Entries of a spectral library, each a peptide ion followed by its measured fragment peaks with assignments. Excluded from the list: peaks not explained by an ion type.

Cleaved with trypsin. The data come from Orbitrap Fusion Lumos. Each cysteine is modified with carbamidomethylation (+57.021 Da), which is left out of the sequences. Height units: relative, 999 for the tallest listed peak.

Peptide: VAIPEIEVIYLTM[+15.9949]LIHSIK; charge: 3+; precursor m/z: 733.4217
171.113 506 b2
284.197 179 b3
340.187 175 internal IPE
342.202 117 internal IEV
347.230 152 y3
469.229 356 internal PEIE
479.773 65 y8^2+
484.288 243 y4
568.298 409 internal PEIEV
639.025 308 y16^3+
639.360 442 y16^3+ iso1
681.382 352 internal PEIEVI
788.445 114 y13^2+
844.988 193 y14^2+
857.494 77 y7
926.034 130 y16-CH4SO^2+
958.034 650 y16^2+
958.537 999 y8
1071.620 151 y9
1170.688 180 y10-CH4SO
1234.685 454 y10
1283.775 117 y11-CH4SO
1284.768 118 y11-CH4SO iso1
1347.770 225 y11
1348.772 231 y11 iso1
How sure: 0.99